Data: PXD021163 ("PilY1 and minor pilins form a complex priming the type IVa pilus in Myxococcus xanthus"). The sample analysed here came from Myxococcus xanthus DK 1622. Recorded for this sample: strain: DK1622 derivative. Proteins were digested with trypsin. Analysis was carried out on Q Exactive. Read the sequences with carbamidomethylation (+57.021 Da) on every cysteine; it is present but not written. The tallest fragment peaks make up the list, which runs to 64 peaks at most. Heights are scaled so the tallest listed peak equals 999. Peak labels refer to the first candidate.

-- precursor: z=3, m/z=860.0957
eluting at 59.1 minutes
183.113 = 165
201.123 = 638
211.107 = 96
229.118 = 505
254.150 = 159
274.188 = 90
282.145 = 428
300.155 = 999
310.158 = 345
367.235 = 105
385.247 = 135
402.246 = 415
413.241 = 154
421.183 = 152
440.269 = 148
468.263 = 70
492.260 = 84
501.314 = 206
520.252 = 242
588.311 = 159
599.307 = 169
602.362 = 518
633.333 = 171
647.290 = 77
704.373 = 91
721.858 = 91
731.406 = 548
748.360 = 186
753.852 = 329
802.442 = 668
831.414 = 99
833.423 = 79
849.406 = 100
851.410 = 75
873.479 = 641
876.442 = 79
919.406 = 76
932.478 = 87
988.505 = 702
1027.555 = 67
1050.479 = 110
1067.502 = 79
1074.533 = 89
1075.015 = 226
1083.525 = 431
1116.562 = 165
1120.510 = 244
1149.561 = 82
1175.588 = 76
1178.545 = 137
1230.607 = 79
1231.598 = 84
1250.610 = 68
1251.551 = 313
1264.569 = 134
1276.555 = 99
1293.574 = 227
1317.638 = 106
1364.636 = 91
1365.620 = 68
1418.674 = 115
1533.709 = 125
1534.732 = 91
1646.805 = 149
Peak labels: y(2) 274.188, y(4) 402.246, y(5) 501.314, y(6) 602.362, y(7) 731.406, y(8) 802.442, y(9) 873.479, y(10) 988.505, y(11) 1116.562, y(12) 1230.607, y(13) 1317.638, y(15) 1533.709, y(16) 1646.805, y(21) 2+ 1083.525, y(23) 2+ 1175.588, b(2) 229.118, b(3) 300.155, b(4) 413.241, b(8) 833.423, b(9) 932.478, y(21)-NH3 2+ 1075.015, b(2)-H2O 211.107, b(3)-H2O 282.145, b(10)-H2O 1027.555, a(2) 201.123, a(4) 385.247, internal PEGH 421.183, internal PEGHV 520.252, internal PEGHVL 633.333
Potential peptides:
1) EVALPEGHVLDTSNQDAAETVGAVR | 99%
Mods: none
Formula: C108H176N32O41
Calculated mass: 2577.2671 Da
Share of listed intensity explained: 66%
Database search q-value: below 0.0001
Source protein: Shikimate kinase (MXAN_2219, Q1DA83)
Taxon: Myxococcus xanthus
Precursor neutral mass: 2577.265 Da